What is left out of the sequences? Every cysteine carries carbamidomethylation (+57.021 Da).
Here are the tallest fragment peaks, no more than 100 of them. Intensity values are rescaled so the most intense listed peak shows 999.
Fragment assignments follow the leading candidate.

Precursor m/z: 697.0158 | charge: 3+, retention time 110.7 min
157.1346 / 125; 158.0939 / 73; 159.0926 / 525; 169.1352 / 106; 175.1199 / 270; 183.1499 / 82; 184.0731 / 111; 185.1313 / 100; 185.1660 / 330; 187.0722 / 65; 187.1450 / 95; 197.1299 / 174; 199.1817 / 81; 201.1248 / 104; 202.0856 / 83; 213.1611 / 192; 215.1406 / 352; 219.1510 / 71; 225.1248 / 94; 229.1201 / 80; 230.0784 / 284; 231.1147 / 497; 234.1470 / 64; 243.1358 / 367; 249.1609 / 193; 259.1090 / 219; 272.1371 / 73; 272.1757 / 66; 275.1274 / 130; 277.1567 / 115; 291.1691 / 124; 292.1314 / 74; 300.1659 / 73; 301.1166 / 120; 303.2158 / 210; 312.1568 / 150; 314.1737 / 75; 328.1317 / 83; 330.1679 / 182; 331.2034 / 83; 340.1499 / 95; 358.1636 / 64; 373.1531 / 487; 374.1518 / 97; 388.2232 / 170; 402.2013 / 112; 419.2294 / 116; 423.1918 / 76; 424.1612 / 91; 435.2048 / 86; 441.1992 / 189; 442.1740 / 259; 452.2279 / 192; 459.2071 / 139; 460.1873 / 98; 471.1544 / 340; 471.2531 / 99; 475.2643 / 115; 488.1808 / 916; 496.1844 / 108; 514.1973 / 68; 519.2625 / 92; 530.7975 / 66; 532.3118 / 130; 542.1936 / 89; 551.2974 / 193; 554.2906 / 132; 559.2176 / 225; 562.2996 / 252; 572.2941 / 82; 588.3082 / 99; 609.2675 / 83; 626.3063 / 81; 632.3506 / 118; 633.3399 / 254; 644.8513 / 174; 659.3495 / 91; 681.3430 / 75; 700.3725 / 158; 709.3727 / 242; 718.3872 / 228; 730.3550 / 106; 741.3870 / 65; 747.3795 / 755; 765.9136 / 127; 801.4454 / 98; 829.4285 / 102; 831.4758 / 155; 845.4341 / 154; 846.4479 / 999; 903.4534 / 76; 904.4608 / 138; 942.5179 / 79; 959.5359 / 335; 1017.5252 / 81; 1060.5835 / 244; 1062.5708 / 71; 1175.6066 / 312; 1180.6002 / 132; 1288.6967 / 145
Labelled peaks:
303.2158 y(2) +RK
475.2643 y(4) +GD
562.2996 y(5) +S
633.3399 y(6) +A
747.3795 y(7) +N
846.4479 y(8) +V
959.5359 y(9) +I
1060.5835 y(10) +T
530.7975 y(10)++
1175.6066 y(11) +D
588.3082 y(11)++
1288.6967 y(12) +L
644.8513 y(12)++
709.3727 y(13)++ +E
765.9136 y(14)++ +L
259.1090 b(2) +[-18.0106]-EF
373.1531 b(3) +N
488.1808 b(4) +D
559.2176 b(5) +A
730.3550 y(7)-NH3
829.4285 y(8)-NH3
700.3725 y(13)-H2O++
471.1544 b(4)-NH3
542.1936 b(5)-NH3
231.1147 a(2)
460.1873 a(4)
157.1346 internal-AL-CO
185.1313 internal-AL
185.1660 internal-IV-CO
187.0722 internal-DA
187.1450 internal-TI-CO
197.1299 internal-TI-H2O
201.1248 internal-LD-CO
202.0856 internal-ND-CO
213.1611 internal-IV
215.1406 internal-TI
225.1248 internal-LE-H2O
229.1201 internal-LD
230.0784 internal-ND
243.1358 internal-LE
272.1371 internal-DR
301.1166 internal-NDA
312.1568 internal-LDT-H2O
314.1737 internal-ALE
330.1679 internal-LDT
340.1499 internal-ELD-H2O
358.1636 internal-ELD
Candidates:
- [-18.0106]-EFNDALELDTIVNASGDRK (likely, 75%)
Observed mass: 2088.026 Da

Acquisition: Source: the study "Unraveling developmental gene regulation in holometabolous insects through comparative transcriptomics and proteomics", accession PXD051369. Taxonomy: Bombyx mori. Sample conditions: material: whole animal; time: egg, freshly laid (white); stage: egg. Proteolysis: trypsin. Instrument used: Orbitrap Exploris 480. Fragmentation used: HCD.